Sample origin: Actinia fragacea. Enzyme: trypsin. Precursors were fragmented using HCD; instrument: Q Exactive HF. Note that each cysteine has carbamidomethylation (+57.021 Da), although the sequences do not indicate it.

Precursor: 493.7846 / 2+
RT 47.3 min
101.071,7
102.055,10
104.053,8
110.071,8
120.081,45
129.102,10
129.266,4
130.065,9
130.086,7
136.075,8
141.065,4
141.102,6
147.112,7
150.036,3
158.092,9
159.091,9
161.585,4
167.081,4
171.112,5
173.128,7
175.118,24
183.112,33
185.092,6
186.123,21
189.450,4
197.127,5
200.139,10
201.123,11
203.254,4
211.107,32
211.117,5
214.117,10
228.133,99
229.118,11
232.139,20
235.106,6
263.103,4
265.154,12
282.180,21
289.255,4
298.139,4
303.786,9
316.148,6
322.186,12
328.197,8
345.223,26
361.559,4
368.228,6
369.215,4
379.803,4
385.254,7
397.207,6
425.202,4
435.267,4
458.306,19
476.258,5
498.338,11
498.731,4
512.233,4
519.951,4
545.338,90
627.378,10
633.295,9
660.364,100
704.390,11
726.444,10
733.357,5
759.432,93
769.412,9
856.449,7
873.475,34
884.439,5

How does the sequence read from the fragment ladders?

Neutral mass 985.555 Da (precursor m/z 493.7846, 2+).

Start at 19.018 (water plus a proton) and follow the y series from the C-terminus:
y1 175.118: +156.100 = R
y2 232.139: +57.021 = G
y3 345.223: +113.084 = L/I
y4 458.306: +113.083 = L/I
y5 545.338: +87.032 = S
y6 660.364: +115.026 = D
y7 759.432: +99.068 = V
y8 873.475: +114.043 = N
The last y ion falls 113.09 short of MH+, which corresponds to L/I

The peptide in the match is LNVDSIIGR, at 985.556 Da by calculation. The mass differences alone cannot distinguish L from I.

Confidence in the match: 0.99
Assigned peaks:
175.118 y1
232.139 y2
345.223 y3
458.306 y4
545.338 y5
660.364 y6
759.432 y7
873.475 y8
228.133 b2
158.092 y1-NH3
328.197 y3-NH3
856.449 y8-NH3
211.107 b2-NH3
425.202 b4-NH3
512.233 b5-NH3
200.139 a2
171.112 int IG
173.128 int SI-CO
183.112 int SI-H2O
186.123 int NV-CO
201.123 int SI
214.117 int NV
298.139 int DSI-H2O
316.148 int DSI